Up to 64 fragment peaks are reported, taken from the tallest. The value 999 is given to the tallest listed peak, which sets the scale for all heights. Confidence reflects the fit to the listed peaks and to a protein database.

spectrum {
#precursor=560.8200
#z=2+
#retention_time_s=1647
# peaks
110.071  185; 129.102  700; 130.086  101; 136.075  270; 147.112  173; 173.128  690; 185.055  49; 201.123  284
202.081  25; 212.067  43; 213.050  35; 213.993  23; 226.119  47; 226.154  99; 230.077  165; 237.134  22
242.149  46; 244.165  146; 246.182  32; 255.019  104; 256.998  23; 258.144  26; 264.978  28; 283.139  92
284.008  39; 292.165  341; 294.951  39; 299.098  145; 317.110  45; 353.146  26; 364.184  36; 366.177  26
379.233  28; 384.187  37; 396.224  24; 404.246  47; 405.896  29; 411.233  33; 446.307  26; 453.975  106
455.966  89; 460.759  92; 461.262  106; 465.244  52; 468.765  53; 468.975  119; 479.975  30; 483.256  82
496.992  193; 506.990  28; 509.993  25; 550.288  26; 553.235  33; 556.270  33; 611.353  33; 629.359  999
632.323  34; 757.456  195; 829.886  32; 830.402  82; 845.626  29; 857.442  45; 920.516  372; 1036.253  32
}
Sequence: TVYKKPQEK
Match probability: 75%
Alternatives: SIYKPGQTVK (confidence 10%)
More than one sequence is compatible with the scan.
Precursor neutral mass: 1119.625 Da
Assignments (first sequence):
y1: 147.112
y5: 629.359
y6: 757.456
y6 2+: 379.233
y7: 920.516
y7 2+: 460.759
b2: 201.123
b3: 364.184
y1-H2O: 129.102
y1-NH3: 130.086
y2-H2O: 258.144
y4-H2O: 483.256
y5-H2O: 611.353
a2: 173.128
internal PQ: 226.119
internal KP: 226.154
internal YK: 292.165
imm. Y: 136.075
y7 2+ iso1: 461.262

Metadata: Sample source (organism): Homo sapiens. enzyme=trypsin. Fragmentation | HCD.